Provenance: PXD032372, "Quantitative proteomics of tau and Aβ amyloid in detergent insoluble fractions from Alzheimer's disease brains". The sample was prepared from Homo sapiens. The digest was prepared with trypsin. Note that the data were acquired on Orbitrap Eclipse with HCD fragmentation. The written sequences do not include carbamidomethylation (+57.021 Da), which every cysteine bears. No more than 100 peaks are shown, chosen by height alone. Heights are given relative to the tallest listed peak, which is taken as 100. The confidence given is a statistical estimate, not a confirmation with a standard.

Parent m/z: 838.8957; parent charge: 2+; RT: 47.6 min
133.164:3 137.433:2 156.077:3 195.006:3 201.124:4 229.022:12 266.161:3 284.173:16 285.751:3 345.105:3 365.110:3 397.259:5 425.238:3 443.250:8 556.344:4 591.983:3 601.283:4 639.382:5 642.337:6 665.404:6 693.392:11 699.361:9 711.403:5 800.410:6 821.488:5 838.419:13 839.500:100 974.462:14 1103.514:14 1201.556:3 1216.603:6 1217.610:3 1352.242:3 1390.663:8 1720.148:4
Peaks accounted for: y5 at 642.337, y6 at 699.361, y7 at 800.410, y9 at 974.462, y10 at 1103.514, y11 at 1216.603, y13 at 1390.663, y11 iso1 at 1217.610
First choice: ASQSSLESSTGPPCIR [good]
Intensity explained: 22% | Cleavages seen: 7 of 15 | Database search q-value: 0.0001 | Protein's organism: Homo sapiens | Observed mass: 1675.777 Da | Stretches of unproven order: A1-Q3, P12-R16